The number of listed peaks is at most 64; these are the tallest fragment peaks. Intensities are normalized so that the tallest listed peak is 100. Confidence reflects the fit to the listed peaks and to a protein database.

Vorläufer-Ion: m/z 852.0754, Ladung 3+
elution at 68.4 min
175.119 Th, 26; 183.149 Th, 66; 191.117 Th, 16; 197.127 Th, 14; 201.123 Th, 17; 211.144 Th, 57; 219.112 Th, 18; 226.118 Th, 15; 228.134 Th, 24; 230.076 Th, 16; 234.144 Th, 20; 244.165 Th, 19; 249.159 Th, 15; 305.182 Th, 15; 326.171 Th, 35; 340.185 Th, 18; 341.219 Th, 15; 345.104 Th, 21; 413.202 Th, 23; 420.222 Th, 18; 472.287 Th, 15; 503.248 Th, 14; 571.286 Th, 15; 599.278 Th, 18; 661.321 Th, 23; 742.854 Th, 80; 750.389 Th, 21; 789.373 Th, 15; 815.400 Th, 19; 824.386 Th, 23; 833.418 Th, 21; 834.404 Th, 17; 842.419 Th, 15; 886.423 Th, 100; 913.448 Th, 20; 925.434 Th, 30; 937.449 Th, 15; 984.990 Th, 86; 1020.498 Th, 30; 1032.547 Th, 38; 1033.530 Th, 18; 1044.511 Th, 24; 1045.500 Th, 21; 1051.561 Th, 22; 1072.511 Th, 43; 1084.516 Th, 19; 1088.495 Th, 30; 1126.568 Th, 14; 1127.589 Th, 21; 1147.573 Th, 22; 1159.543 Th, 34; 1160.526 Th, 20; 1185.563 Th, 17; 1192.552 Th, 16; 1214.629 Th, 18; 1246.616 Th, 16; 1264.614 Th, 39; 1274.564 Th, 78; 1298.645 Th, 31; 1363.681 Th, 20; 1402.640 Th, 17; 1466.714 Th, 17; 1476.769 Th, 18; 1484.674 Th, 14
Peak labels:
234.14: y2
420.22: y3
1032.55: y8
1147.57: y9
1466.71: y12
815.40: y13++
984.99: y16++
1020.50: y17++
1192.55: y20++
925.43: b9
1088.50: b10
Match: AVDNDAPLEYGYVDDRDILWSK
Est. probability: 90%
Monoisotopic mass: 2553.2023 Da | Precursor error: +0.8 ppm | Share of listed intensity explained: 19% | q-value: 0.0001 | Precursor neutral mass: 2553.204 Da

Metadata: The specimen is from Maribacter sp. MAR_2009_72. Conditions of this sample: strain: MAR_2009_72 (DSM 29384); material: cells; medium: HaHa_100V with 0.3 g/L casamino acids; treatment: galactose; dose: 2 g/L; time: harvest at OD600 0.25. The protease used was trypsin. Note that the data were acquired on Q Exactive HF with HCD fragmentation.